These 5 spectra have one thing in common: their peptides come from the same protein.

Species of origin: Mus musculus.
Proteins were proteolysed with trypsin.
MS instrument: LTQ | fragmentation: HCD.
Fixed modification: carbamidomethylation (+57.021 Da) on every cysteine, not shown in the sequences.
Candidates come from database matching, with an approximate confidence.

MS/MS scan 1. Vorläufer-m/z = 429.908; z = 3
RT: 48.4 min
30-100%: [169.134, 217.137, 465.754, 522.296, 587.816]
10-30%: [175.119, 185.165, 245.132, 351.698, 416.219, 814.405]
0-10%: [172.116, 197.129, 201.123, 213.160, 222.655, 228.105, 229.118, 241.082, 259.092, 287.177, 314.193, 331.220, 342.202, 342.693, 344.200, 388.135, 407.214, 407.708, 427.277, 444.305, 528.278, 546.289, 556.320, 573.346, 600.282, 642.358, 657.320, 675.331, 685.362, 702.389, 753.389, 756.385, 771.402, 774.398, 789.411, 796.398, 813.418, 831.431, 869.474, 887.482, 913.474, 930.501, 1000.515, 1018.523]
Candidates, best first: {"LMLVEEELRR": "99%"}
Matched peaks: {"y1": 175.119, "internal LV-CO": 185.165, "internal VE-CO": 201.123, "internal LV": 213.160, "a2": 217.137, "y3 2+": 222.655, "internal VE": 229.118, "internal EE-H2O": 241.082, "b2": 245.132, "internal EE": 259.092, "y4 2+": 287.177, "y2-NH3": 314.193, "y2": 331.220, "internal LVE": 342.202, "y5-H2O 2+": 342.693, "internal MLV": 344.200, "y5 2+": 351.698, "internal EEE": 388.135, "y6-H2O 2+": 407.214, "y6-NH3 2+": 407.708, "y6 2+": 416.219, "y3-NH3": 427.277, "y3": 444.305, "y7 2+": 465.754, "y8 2+": 522.296, "internal EELR": 528.278, "y4-NH3": 556.320, "y4": 573.346, "y9 2+": 587.816, "y5-NH3": 685.362, "y5": 702.389, "y6-H2O": 813.418, "y6-NH3": 814.405, "y6": 831.431, "y7-NH3": 913.474, "y7": 930.501}

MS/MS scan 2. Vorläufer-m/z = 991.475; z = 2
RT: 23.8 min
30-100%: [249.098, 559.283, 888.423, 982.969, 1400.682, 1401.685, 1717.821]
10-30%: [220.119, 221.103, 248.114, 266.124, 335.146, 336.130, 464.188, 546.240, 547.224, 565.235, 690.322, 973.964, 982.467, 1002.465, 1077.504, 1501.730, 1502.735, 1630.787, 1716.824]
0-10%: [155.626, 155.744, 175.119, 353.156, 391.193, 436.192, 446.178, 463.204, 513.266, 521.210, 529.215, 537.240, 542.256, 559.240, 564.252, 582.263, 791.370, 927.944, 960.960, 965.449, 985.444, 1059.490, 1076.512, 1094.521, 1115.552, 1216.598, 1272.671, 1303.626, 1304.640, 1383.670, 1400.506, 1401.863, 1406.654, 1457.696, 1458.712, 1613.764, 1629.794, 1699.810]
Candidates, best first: {"QHSQTPSTLNPTMPASER": "99%"}
Matched peaks: {"y1": 175.119, "b2-H2O": 248.114, "b2-NH3": 249.098, "b2": 266.124, "b3-H2O": 335.146, "b3-NH3": 336.130, "b3": 353.156, "y3": 391.193, "b4-H2O": 463.204, "b4-NH3": 464.188, "internal PSTLN": 513.266, "y5-NH3": 542.256, "y5": 559.283, "b5-H2O": 564.252, "b5-NH3": 565.235, "b5": 582.263, "y6": 690.322, "y7": 791.370, "y8": 888.423, "prec-H2O 2+": 982.467, "y9-NH3": 985.444, "y9": 1002.465, "b10-H2O": 1076.512, "b10-NH3": 1077.504, "b10": 1094.521, "y10": 1115.552, "y11": 1216.598, "y12": 1303.626, "y12 isotope": 1304.640, "y13": 1400.682, "y13 isotope": 1401.685, "y14": 1501.730, "y14 isotope": 1502.735, "y15": 1629.794, "y15 isotope": 1630.787, "y16": 1716.824}

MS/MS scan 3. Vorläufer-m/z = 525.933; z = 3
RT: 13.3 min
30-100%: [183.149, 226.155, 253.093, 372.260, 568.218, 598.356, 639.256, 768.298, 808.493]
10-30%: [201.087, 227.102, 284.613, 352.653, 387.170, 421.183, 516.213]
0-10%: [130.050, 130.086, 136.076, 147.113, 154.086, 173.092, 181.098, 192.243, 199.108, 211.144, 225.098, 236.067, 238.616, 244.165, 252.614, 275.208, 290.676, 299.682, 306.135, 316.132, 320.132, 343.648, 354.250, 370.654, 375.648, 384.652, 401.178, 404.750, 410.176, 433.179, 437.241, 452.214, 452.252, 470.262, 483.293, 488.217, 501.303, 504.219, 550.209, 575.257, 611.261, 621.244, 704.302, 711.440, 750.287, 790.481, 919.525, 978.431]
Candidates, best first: {"DHPAM[Oxidation]AEPLPEPKK": "99%"}
Matched peaks: {"y1-NH3": 130.086, "y1": 147.113, "internal AE-CO": 173.092, "internal PL-CO": 183.149, "internal EP-CO": 199.108, "internal AE": 201.087, "internal PL": 211.144, "a2": 225.098, "internal PK": 226.155, "internal EP": 227.102, "b2": 253.093, "y2": 275.208, "b5 2+": 284.613, "y5-H2O 2+": 290.676, "y5 2+": 299.682, "internal PAM[Oxidation]": 316.132, "b6 2+": 320.132, "y3-H2O": 354.250, "y3": 372.260, "b7-H2O 2+": 375.648, "b7 2+": 384.652, "internal PAM[Oxidation]A": 387.170, "y7 2+": 404.750, "b4": 421.183, "b8 2+": 433.179, "internal EPLP": 437.241, "internal PEPK": 452.252, "y4-H2O": 483.293, "y4": 501.303, "b5-CH4SO": 504.219, "internal PAM[Oxidation]AE": 516.213, "b5-H2O": 550.209, "b5": 568.218, "b6-CH4SO": 575.257, "y5": 598.356, "a6": 611.261, "b6-H2O": 621.244, "b6": 639.256, "b7-CH4SO": 704.302, "y6": 711.440, "b7-H2O": 750.287, "b7": 768.298, "y7-H2O": 790.481, "y7": 808.493, "y8-H2O": 919.525, "b9": 978.431}

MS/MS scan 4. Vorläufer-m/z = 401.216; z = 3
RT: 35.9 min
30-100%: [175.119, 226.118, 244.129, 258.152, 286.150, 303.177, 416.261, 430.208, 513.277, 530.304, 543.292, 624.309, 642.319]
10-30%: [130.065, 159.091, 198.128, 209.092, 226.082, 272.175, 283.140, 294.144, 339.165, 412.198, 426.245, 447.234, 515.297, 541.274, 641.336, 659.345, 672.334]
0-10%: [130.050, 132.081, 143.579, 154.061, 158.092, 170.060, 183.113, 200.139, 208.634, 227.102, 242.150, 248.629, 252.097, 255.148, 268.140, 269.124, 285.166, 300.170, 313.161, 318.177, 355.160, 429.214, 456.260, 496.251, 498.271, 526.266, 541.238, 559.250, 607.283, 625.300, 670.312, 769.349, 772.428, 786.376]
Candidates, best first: {"DKWIENLQR": "99%"}
Matched peaks: {"y2-NH3 2+": 143.579, "y1-NH3": 158.092, "immonium W": 159.091, "y1": 175.119, "y3 2+": 208.634, "b2-H2O": 226.118, "b2-NH3": 227.102, "internal LQ": 242.150, "b2": 244.129, "internal WI-CO": 272.175, "y2-H2O": 285.166, "y2-NH3": 286.150, "internal WI": 300.170, "y2": 303.177, "b3-H2O": 412.198, "y3": 416.261, "internal WIE": 429.214, "b3": 430.208, "y4-NH3": 513.277, "a4": 515.297, "b4-NH3": 526.266, "y4": 530.304, "b4": 543.292, "y5-H2O": 641.336, "y5-NH3": 642.319, "y5": 659.345, "b5": 672.334, "b6-NH3": 769.349, "y6": 772.428, "b6": 786.376}

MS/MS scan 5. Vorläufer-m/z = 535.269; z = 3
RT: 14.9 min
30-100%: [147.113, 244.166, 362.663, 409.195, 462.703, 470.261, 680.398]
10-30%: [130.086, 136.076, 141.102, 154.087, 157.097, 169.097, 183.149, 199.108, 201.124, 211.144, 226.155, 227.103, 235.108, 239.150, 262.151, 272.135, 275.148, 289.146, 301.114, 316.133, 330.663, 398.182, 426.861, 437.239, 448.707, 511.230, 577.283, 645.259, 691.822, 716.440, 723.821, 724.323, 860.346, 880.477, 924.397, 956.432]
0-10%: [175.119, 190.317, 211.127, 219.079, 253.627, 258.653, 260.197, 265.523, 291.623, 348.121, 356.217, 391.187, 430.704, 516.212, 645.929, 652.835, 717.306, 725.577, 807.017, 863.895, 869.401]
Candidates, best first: {"RDHPAM[Oxidation]AEPLPEPK": "99%"}
Matched peaks: {"y1-NH3": 130.086, "internal PA-CO": 141.102, "y1": 147.113, "internal PA": 169.097, "internal PL-CO": 183.149, "internal EP-CO": 199.108, "internal PL": 211.144, "internal AM[Oxidation]": 219.079, "y2-H2O": 226.155, "internal EP": 227.103, "y2": 244.166, "b4 2+": 253.627, "b2": 272.135, "b5 2+": 289.146, "internal PAM[Oxidation]": 316.133, "internal M[Oxidation]AE": 348.121, "b6 2+": 362.663, "b3-H2O": 391.187, "b7 2+": 398.182, "b3": 409.195, "internal EPLP": 437.239, "b8 2+": 462.703, "y4": 470.261, "b9 2+": 511.230, "internal PAM[Oxidation]AE": 516.212, "b5": 577.283, "y6": 680.398, "b6": 724.323, "y8": 880.477, "b8": 924.397}

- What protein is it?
  Ras/Rap GTPase-activating protein SynGAP (Syngap1, F6SEU4).

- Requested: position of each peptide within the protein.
  DKWIENLQR (240-248), QHSQTPSTLNPTMPASER (1133-1150), LMLVEEELRR (1263-1272), RDHPAMAEPLPEPK (1272-1285), DHPAMAEPLPEPKK (1273-1286).

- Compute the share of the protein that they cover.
  Residue count: 51 covered of 1340 total (4%).